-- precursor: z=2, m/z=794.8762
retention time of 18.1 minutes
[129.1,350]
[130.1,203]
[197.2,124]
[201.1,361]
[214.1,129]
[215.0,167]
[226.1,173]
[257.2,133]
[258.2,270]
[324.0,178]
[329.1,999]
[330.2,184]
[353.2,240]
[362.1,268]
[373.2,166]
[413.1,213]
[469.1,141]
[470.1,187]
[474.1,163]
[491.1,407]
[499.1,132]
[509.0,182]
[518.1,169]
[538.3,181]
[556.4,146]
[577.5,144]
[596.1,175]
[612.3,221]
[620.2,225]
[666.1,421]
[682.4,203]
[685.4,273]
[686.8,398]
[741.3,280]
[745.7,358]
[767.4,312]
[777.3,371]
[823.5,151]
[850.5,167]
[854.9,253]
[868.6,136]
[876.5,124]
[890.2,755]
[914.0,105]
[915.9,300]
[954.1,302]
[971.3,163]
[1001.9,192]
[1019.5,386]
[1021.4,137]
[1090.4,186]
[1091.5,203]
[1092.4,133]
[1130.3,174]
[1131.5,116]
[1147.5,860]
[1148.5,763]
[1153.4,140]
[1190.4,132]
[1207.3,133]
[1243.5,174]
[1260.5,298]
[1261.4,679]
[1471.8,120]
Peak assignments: 129.1 [y1-H2O] | 201.1 [b2] | 329.1 [b3] | 362.1 [y3] | 474.1 [y4-NH3] | 491.1 [y4] | 499.1 [b5] | 620.2 [y5] | 890.2 [y8] | 1019.5 [y9] | 1090.4 [y10] | 1147.5 [y11] | 1148.5 [y11 iso1] | 1243.5 [y12-NH3] | 1260.5 [y12]
Sequence: AEQLGAEGNVEESQK
How sure: almost certain, 99%
Lower-ranked matches: nothing close
PTMs: none
Calculated monoisotopic mass: 1587.7376 Da
Precursor mass error: +0.1 ppm
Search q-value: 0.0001

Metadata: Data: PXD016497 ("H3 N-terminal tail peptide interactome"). Taxon: Xenopus laevis. Sample conditions: material: egg extract; extract: biotinylated H3.3 N-terminal tail peptide pull-down, streptavidin beads. Enzyme used for proteolysis: trypsin. Fragmentation was carried out by HCD, with Orbitrap Fusion as the instrument. Fragment masses are of low resolution, good to about 0.5 m/z.